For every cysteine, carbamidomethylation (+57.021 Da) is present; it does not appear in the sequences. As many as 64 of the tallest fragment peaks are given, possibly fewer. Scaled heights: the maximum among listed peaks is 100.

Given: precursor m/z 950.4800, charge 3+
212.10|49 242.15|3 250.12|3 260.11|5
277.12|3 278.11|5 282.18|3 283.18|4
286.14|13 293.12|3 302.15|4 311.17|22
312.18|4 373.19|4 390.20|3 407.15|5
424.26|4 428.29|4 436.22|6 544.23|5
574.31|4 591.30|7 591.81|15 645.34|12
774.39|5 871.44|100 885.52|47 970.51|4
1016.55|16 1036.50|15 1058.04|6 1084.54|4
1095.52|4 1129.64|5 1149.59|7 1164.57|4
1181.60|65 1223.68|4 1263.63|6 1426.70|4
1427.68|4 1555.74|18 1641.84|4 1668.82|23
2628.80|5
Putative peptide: GIDVNDVSHVINYELPNVPEAYVHR
Match probability: 99%
Mods: none
Error: +1.3 ppm
Source protein: DEAD-box ATP-dependent RNA helicase RhpA (CCNA_00878, A0A0H3C5T6)
Protein positions: 308-332
Protein's organism: Caulobacter vibrioides
Residues the ladder does not order: G1-D3, V4-V10, Y22-V23, H24-R25
Identified fragments: 312.18 [y2], 574.31 [y4], 645.34 [y5], 774.39 [y6], 871.44 [y7], 436.22 [y7²⁺], 970.51 [y8], 1084.54 [y9], 1181.60 [y10], 591.30 [y10²⁺], 286.14 [b3], 1036.50 [b10], 1149.59 [b11], 1263.63 [b12], 1426.70 [b13], 1555.74 [b14], 1668.82 [b15], 1164.57 [y10-NH3], 212.10 [internal PN], 250.12 [internal NY-CO], 278.11 [internal NY], 293.12 [internal YE], 311.17 [internal PNV], 407.15 [internal NYE], 424.26 [internal LPNV]

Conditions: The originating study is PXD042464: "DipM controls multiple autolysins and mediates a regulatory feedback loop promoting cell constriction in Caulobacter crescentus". The sample originates from Caulobacter vibrioides. Sample details: strain: NA1000 derivative; material: cells; extract: anti-FLAG co-immunoprecipitation after formaldehyde crosslinking. Enzymatic digestion was performed using trypsin. The measurements used Q Exactive Plus as the mass spectrometer and HCD for fragmentation.